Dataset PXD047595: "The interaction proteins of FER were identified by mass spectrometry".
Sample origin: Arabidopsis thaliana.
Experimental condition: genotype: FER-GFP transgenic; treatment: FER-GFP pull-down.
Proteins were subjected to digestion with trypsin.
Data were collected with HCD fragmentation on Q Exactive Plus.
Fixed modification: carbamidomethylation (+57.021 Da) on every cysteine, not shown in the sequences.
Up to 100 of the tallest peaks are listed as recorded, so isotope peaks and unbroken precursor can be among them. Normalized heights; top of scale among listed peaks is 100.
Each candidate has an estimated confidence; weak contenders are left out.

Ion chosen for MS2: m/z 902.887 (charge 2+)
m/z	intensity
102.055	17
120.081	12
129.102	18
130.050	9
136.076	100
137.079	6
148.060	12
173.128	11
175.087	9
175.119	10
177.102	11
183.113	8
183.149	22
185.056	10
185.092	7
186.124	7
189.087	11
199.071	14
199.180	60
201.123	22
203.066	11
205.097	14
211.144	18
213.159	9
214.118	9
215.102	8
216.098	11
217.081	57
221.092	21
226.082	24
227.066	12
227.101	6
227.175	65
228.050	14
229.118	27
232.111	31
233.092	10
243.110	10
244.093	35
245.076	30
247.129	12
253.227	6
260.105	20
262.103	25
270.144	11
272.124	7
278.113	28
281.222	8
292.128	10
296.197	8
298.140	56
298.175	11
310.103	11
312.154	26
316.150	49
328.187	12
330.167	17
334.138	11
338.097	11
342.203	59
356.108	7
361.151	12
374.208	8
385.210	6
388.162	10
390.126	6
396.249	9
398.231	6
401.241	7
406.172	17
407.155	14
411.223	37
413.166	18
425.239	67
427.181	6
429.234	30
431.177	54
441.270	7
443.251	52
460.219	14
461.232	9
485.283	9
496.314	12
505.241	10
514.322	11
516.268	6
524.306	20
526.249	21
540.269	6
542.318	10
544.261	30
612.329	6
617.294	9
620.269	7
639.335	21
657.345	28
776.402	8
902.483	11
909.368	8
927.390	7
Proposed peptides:
#1 YGANVDGYSPIYNENE - highly likely, 90%
Elemental formula: C79H109N19O30 | Theoretical neutral mass: 1803.7588 Da | Backbone bonds with an ion: 8 of 15 | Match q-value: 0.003 | Protein match: Photosystem II 10 kDa polypeptide, chloroplastic (PSBR, P27202) | Species: Arabidopsis thaliana | Measured neutral mass: 1803.759 Da
Fragment matches:
102.055 immonium E
130.050 y1-H2O
136.076 immonium Y
137.079 immonium Y isotope
148.060 y1
221.092 b2
244.093 y2-H2O
245.076 y2-NH3
262.103 y2
292.128 b3
388.162 b4-H2O
406.172 b4
505.241 b5
620.269 b6
909.368 b9-H2O
927.390 b9